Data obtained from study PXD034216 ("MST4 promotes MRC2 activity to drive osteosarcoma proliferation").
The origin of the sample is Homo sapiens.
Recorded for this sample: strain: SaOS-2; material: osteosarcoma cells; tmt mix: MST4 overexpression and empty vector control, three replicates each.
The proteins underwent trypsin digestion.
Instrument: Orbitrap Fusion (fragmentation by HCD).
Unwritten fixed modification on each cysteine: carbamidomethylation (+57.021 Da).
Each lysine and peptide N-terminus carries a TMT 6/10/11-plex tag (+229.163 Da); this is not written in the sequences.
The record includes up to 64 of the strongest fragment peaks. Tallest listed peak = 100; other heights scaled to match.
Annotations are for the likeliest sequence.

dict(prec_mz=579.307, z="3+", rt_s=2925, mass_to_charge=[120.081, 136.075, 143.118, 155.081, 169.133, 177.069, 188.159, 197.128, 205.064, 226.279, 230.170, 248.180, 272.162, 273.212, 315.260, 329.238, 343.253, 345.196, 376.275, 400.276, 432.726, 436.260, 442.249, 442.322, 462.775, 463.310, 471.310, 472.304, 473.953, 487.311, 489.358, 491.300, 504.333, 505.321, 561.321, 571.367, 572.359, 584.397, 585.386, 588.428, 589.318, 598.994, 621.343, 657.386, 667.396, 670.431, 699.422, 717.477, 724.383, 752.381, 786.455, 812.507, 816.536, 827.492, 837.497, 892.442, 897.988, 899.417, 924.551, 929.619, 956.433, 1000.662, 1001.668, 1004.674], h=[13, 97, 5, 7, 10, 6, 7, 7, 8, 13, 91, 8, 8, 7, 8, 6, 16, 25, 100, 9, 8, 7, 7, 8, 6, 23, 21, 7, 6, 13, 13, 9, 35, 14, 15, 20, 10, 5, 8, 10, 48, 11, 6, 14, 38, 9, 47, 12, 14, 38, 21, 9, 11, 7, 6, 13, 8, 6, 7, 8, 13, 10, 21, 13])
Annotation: 120.08 is immonium F | 136.08 is immonium Y | 177.07 is M[Oxidation]G-CO internal | 205.06 is M[Oxidation]G internal | 230.17 is cleaved tag | 345.20 is b1 | 376.28 is y1 | 442.25 is b2 | 487.31 is y2-NH3 | 504.33 is y2 | 561.32 is a3 | 589.32 is b3 | 667.40 is y3 | 724.38 is a4 | 752.38 is b4 | 837.50 is y5 | 892.44 is b6-CH4SO | 899.42 is b5 | 956.43 is b6
Proposed sequence: DPFYM[Oxidation]GLYQK, 99%
Mods: oxidation on M5
Calculated mass: 1734.9057 Da
Bond coverage: 9 of 9
Source protein: NAD-dependent malic enzyme, mitochondrial (ME2, P23368)
Protein positions: 215-224
Taxon: Homo sapiens
Precursor neutral mass: 1734.899 Da
Order not shown by the fragments: none